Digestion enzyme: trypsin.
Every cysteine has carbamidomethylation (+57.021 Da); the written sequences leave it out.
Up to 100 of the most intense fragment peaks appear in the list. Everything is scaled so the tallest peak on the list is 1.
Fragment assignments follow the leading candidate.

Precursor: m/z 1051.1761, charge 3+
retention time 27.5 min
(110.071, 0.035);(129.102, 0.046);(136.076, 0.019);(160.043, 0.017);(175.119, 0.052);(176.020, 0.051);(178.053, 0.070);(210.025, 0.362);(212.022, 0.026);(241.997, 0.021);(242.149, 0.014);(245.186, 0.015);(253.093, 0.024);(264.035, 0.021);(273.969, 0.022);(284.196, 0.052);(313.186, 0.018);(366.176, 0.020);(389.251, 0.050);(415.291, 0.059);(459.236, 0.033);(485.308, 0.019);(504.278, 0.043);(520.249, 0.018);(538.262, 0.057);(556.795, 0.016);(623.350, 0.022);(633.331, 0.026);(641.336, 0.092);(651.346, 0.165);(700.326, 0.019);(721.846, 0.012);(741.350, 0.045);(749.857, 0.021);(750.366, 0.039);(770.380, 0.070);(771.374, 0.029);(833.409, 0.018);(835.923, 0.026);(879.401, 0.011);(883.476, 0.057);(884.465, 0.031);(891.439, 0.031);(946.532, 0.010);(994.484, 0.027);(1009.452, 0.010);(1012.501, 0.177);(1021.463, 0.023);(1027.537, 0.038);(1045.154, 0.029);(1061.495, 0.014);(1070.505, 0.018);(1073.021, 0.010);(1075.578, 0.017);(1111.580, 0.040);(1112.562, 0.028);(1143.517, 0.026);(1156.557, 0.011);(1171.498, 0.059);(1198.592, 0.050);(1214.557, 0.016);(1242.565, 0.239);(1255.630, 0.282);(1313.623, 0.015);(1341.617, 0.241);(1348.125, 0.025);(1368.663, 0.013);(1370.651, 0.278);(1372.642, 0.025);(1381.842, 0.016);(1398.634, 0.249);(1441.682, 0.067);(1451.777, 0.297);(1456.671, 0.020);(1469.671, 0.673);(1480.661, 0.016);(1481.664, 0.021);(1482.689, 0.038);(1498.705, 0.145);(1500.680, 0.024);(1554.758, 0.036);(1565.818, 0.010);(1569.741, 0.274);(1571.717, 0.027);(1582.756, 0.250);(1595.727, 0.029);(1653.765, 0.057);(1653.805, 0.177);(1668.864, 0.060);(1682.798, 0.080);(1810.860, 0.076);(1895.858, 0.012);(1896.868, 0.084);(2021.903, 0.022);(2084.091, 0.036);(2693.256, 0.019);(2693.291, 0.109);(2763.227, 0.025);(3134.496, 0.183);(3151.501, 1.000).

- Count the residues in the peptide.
  A total of 29 residues.

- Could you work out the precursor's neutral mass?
  3150.506 Da, calculated as (m/z − 1.00728) × 3.

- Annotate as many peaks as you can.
  3151.501  p
1469.671  b14
1255.630  y11
1370.651  y12
1569.741  y14
1582.756  b15
1398.634  b13
1341.617  b12
1242.565  b11
1653.805  b16
1012.501  y8
1498.705  y13
2693.291  y25
641.336  y5
1896.868  b18
1810.860  y17
770.380  y6
1441.682  a14
1171.498  b10
883.476  y7
175.119  y1
1198.592  y10
389.251  y3
741.350  y13-NH3++
504.278  y4
1111.580  y9
750.366  b7
1554.758  a15
110.071  immonium H
459.236  b4
891.439  b17++
1045.154  p-H2O+++
994.484  y8-H2O
1143.517  a10
2763.227  b26
253.093  internal-HD
1481.664  y13-NH3
749.857  y13++
136.076  immonium Y
1070.505  b21++
833.409  y15-NH3++
313.186  internal-LAQ
1214.557  a11
1480.661  b28-NH3++
1313.623  a12
242.149  internal-GAL
1061.495  b21-H2O++
879.401  b8

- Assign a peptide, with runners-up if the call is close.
  KIGCPGHEEYAVGALAQDGSVELEHDTLR, probability 0.99

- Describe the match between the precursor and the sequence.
  Taking 1051.1753 as the calculated m/z, the error equals +0.8 ppm.